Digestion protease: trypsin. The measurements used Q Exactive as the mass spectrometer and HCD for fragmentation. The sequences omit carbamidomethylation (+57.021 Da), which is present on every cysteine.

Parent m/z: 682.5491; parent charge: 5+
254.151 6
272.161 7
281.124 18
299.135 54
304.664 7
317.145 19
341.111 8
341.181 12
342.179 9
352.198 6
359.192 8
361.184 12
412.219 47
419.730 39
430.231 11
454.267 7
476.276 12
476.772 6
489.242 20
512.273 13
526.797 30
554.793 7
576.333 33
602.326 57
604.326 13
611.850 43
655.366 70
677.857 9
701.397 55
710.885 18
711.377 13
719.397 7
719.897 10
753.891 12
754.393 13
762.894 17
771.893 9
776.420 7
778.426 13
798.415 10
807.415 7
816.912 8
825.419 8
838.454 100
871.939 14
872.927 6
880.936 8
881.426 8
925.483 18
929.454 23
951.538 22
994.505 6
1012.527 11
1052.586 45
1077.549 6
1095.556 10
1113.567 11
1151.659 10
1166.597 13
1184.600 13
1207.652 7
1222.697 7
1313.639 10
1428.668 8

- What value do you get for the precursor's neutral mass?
  3407.709 Da, the result of (m/z minus 1.00728) times 5.

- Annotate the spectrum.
  361.184 -> y3, 489.242 -> y4, 602.326 -> y5, 701.397 -> y6, 838.454 -> y7, 419.730 -> y7++, 951.538 -> y8, 476.276 -> y8++, 1052.586 -> y9, 526.797 -> y9++, 1151.659 -> y10, 576.333 -> y10++, 1222.697 -> y11, 611.850 -> y11++, 655.366 -> y12++, 719.397 -> y13++, 776.420 -> y14++, 317.145 -> b3, 430.231 -> b4, 554.793 -> b10++, 1207.652 -> b11, 604.326 -> b11++, 677.857 -> b12++, 771.893 -> b14++, 807.415 -> b15++, 871.939 -> b16++, 929.454 -> b17++, 710.885 -> y13-NH3++, 825.419 -> y15-NH3++, 299.135 -> b3-H2O, 412.219 -> b4-H2O, 762.894 -> b14-H2O++, 798.415 -> b15-H2O++, 254.151 -> int(AVT-H2O), 272.161 -> int(AVT), 352.198 -> int(TIH), 359.192 -> int(SAVT), 719.897 -> y13++ isotope

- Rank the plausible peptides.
  NTTIPTKHSQVFSTAEDNQSAVTIHVLQGER
Confidence in the match: 0.99